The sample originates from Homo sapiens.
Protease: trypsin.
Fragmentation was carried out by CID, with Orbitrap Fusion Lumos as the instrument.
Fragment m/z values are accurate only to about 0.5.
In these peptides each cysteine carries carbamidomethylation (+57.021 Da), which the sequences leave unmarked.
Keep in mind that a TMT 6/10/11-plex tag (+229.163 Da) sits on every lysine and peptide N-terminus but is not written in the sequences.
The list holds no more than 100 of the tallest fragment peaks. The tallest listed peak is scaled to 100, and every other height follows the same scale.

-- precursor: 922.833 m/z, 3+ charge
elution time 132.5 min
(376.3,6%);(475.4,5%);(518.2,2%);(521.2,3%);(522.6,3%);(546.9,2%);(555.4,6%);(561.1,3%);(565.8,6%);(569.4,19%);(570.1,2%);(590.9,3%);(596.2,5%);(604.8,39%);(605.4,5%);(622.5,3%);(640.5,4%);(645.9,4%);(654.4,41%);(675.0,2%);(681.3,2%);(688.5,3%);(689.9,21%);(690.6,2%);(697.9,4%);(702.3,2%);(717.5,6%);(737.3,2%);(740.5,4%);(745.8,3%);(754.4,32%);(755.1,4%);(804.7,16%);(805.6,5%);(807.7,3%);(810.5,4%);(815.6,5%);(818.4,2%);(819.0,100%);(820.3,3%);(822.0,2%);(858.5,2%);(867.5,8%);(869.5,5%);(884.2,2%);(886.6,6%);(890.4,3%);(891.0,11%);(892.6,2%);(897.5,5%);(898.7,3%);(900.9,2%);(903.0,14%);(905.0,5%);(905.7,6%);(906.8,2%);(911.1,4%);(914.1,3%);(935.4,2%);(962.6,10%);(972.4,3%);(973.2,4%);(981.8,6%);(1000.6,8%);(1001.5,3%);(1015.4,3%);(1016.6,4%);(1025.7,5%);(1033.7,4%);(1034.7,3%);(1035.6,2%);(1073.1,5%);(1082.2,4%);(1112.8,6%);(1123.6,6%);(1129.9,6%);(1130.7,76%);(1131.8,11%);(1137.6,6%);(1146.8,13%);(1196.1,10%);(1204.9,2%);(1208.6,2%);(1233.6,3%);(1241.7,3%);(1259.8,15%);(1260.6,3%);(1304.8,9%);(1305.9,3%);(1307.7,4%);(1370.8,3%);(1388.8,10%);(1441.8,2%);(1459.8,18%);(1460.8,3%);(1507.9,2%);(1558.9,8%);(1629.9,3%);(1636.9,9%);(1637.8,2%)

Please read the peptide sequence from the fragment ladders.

Precursor: m/z 922.833; charge: 3+; neutral mass: 2765.477 Da.

The y series goes from the C-terminus, and its starting value is water plus a proton (19.018):
y1 376.3: +357.3 = K(+229.16)
y2 475.4: +99.1 = V
y4 717.5: +242.1 = a mass that would fit E + L/I, or N + Q
y5 804.7: +87.2 = S
y6 905.7: +101.0 = T
y7 962.6: +56.9 = G
y8 1033.7: +71.1 = A
y9 1130.7: +97.0 = P
y10 1259.8: +129.1 = E
y11 1388.8: +129.0 = E
y12 1459.8: +71.0 = A
y13 1558.9: +99.1 = V
y14 1629.9: +71.0 = A
The gap from the last y ion to the whole peptide (MH+) is 1136.6, which corresponds to an unresolved gap

The b ions, taken from the N-terminus, build up from a proton (1.007):
b? 886.6: +885.6 = an unresolved gap
b? 1000.6: +114.0 = N
b? 1137.6: +137.0 = H
b? 1208.6: +71.0 = A
b? 1307.7: +99.1 = V
b? 1507.9: +200.2 = a mass that would fit A + E, or L/I + S, or T + V
b? 1636.9: +129.0 = E

That gives (885.6 Da)NHAVAEEPAGTS(242.1 Da)VK; these steps do not settle the rest.

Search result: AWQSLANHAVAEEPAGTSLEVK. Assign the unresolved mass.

The gap of 885.6 is (tmt)-AWQSLA, calculated 885.491.
The gap of 242.1 is LE, calculated 242.127.
Total: 2765.475 Da calculated, 2765.477 Da from the precursor.

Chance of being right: 99%
Ion assignments:
* 376.3 = y1
* 475.4 = y2
* 569.4 = b8++
* 604.8 = b9++
* 654.4 = b10++
* 689.9 = b11++
* 717.5 = y4
* 754.4 = b12++
* 804.7 = y5
* 805.6 = y5 13C
* 819.0 = b13++
* 867.5 = b14++
* 869.5 = b6-NH3
* 884.2 = y15++
* 886.6 = b6
* 903.0 = b15++
* 905.7 = y6
* 906.8 = y6 13C
* 962.6 = y7
* 1000.6 = b7
* 1001.5 = b7 13C
* 1025.7 = b18++
* 1033.7 = y8
* 1034.7 = y8 13C
* 1082.2 = b19++
* 1130.7 = y9
* 1131.8 = y9 13C
* 1137.6 = b8
* 1146.8 = b20++
* 1196.1 = b21++
* 1208.6 = b9
* 1241.7 = y10-H2O
* 1259.8 = y10
* 1260.6 = y10 13C
* 1307.7 = b10
* 1370.8 = y11-H2O
* 1388.8 = y11
* 1459.8 = y12
* 1460.8 = y12 13C
* 1507.9 = b12
* 1558.9 = y13
* 1629.9 = y14
* 1636.9 = b13
* 1637.8 = b13 13C